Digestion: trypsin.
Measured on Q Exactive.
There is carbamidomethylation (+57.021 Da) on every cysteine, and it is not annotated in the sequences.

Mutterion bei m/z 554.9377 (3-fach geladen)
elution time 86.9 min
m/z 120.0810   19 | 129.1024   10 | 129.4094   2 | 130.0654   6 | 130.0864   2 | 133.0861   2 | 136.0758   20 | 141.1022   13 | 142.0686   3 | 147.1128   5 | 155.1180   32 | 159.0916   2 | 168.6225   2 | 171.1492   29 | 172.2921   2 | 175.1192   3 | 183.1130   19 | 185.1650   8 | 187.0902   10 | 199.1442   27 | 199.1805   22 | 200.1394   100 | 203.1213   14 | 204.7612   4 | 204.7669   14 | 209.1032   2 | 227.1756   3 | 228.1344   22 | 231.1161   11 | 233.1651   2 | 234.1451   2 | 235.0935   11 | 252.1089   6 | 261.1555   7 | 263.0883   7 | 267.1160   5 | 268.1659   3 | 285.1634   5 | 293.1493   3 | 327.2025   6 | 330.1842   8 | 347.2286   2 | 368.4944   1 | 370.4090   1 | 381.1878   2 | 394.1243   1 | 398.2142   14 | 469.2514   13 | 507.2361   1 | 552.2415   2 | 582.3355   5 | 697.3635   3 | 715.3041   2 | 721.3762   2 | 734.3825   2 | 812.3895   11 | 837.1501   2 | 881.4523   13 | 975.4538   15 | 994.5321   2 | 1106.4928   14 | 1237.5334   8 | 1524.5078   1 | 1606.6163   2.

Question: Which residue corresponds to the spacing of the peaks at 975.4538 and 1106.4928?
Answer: Spacing 131.0390 -> methionine (M), residue mass 131.0405.

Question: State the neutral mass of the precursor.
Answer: Applying (m/z − 1.00728) × 3 yields 1661.791 Da.

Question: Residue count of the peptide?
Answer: The peptide has 14 residues.

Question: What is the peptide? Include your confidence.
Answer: NIVVMMYDDIAHNK (firm, 99%)

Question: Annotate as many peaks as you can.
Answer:
  147.1128 y1
  261.1555 y2
  398.2142 y3
  469.2514 y4
  582.3355 y5
  697.3635 y6
  812.3895 y7
  975.4538 y8
  1106.4928 y9
  1237.5334 y10
  228.1344 b2
  327.2025 b3
  129.1024 y1-H2O
  130.0864 y1-NH3
  381.1878 y3-NH3
  200.1394 a2
  171.1492 int(VV-CO)
  199.1442 int(VV)
  203.1213 int(VM-CO)
  209.1032 int(AH)
  231.1161 int(VM)
  235.0935 int(MM-CO)
  252.1089 int(HN)
  263.0883 int(MM)
  330.1842 int(VVM)
  394.1243 int(YDD)
  136.0758 imm. Y

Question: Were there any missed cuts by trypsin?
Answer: Missed sites: 0.

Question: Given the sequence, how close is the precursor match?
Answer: Calculated m/z: 554.9375; error: +0.4 ppm.